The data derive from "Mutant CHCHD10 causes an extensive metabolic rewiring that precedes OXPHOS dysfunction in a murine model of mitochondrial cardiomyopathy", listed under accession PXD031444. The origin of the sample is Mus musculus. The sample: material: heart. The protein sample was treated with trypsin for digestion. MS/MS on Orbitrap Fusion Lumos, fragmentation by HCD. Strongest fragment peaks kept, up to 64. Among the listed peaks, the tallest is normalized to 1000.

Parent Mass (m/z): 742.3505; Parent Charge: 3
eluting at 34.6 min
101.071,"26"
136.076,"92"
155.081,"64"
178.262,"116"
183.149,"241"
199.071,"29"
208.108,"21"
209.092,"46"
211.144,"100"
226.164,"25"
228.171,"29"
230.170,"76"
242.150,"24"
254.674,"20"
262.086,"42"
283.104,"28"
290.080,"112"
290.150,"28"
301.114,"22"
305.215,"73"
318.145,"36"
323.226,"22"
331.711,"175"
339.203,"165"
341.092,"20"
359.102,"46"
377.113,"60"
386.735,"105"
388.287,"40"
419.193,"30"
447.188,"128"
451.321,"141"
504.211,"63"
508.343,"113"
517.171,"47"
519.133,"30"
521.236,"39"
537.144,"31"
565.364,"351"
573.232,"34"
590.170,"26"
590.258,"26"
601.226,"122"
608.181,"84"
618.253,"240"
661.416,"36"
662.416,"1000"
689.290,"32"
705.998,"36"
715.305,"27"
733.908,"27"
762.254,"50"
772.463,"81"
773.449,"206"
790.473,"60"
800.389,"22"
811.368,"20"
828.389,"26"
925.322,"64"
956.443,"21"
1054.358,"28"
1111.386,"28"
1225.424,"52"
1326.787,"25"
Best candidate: C(+57.02)ESC(+57.02)APGYEGNPIQPGGK(+304.21) [firm]
Modified residues: carbamidomethylation on C1, carbamidomethylation on C4 and a TMTpro tag on K18; Error: +3.7 ppm; Bonds covered: 14 of 17; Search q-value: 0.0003; From protein: Basement membrane-specific heparan sulfate proteoglycan core protein (Hspg2, Q05793); Protein positions: 851-868; Organism: Mus musculus; Observed mass: 2224.030 Da; Order taken from the database: C1-E2, P6-G7, P12-I13
Fragment matches:
101.071,"26" "Q immonium"
136.076,"92" "Y immonium"
155.081,"64" "PG internal"
178.262,"116" "none"
183.149,"241" "PI-28 internal"
199.071,"29" "none"
208.108,"21" "none"
209.092,"46" "none"
211.144,"100" "PI internal"
226.164,"25" "y1(2+)"
228.171,"29" "none"
230.170,"76" "none"
242.150,"24" "IQ internal"
254.674,"20" "y2(2+)"
262.086,"42" "a2"
283.104,"28" "EGN-18 internal"
290.080,"112" "b2"
290.150,"28" "none"
301.114,"22" "EGN internal"
305.215,"73" "cleaved tag"
318.145,"36" "PGY internal"
323.226,"22" "none"
331.711,"175" "y4(2+)"
339.203,"165" "PIQ internal"
341.092,"20" "none"
359.102,"46" "b3-18"
377.113,"60" "b3"
386.735,"105" "none"
388.287,"40" "none"
419.193,"30" "none"
447.188,"128" "PGYE internal"
451.321,"141" "y1"
504.211,"63" "PGYEG internal"
508.343,"113" "y2"
517.171,"47" "none"
519.133,"30" "b4-18"
521.236,"39" "none"
537.144,"31" "b4"
565.364,"351" "y3"
573.232,"34" "none"
590.170,"26" "b5-18"
590.258,"26" "none"
601.226,"122" "none"
608.181,"84" "b5"
618.253,"240" "PGYEGN internal"
661.416,"36" "none"
662.416,"1000" "y4"
689.290,"32" "none"
705.998,"36" "none"
715.305,"27" "none"
733.908,"27" "none"
762.254,"50" "b7"
772.463,"81" "none"
773.449,"206" "y5-17"
790.473,"60" "y5"
800.389,"22" "none"
811.368,"20" "none"
828.389,"26" "none"
925.322,"64" "b8"
956.443,"21" "none"
1054.358,"28" "b9"
1111.386,"28" "b10"
1225.424,"52" "b11"
1326.787,"25" "none"